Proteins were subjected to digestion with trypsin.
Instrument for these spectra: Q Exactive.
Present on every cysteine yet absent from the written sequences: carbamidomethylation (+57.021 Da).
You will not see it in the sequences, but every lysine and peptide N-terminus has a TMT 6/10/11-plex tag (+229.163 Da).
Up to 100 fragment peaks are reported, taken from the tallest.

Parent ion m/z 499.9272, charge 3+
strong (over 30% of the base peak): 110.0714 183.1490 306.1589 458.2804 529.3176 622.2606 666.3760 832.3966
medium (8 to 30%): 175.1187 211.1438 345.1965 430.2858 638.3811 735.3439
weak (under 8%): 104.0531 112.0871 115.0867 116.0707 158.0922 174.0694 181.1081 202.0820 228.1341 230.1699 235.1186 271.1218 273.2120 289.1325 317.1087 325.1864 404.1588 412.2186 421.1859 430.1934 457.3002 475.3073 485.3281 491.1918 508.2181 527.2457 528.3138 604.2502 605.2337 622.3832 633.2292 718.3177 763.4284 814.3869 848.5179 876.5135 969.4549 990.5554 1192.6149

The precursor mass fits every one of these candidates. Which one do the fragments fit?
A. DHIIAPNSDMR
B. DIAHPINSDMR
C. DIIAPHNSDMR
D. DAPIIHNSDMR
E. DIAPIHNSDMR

It's B: DIAHPINSDMR. The matched b and y ions number 9 for A, 16 for B, 10 for C, 9 for D and 12 for E.

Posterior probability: 99%
Fragment ions: 175.1187 -> y1 +R, 306.1589 -> y2 +M, 421.1859 -> y3 +D, 508.2181 -> y4 +S, 622.2606 -> y5 +N, 735.3439 -> y6 +I, 832.3966 -> y7 +P, 969.4549 -> y8 +H, 345.1965 -> b1 +D, 458.2804 -> b2 +I, 529.3176 -> b3 +A, 666.3760 -> b4 +H, 763.4284 -> b5 +P, 876.5135 -> b6 +I, 990.5554 -> b7 +N, 1192.6149 -> b9 +SD, 158.0922 -> y1-NH3, 289.1325 -> y2-NH3, 404.1588 -> y3-NH3, 491.1918 -> y4-NH3, 604.2502 -> y5-H2O, 605.2337 -> y5-NH3, 718.3177 -> y6-NH3, 814.3869 -> y7-H2O, 430.2858 -> a2, 638.3811 -> a4, 848.5179 -> a6, 183.1490 -> internal-PI-CO, 202.0820 -> internal-NS, 211.1438 -> internal-PI, 228.1341 -> internal-IN, 235.1186 -> internal-HP, 317.1087 -> internal-NSD, 325.1864 -> internal-PIN, 412.2186 -> internal-PINS, 430.1934 -> internal-INSD, 527.2457 -> internal-PINSD, 104.0531 -> immonium M, 110.0714 -> immonium H, 112.0871 -> immonium R-NH3, 230.1699 -> cleaved tag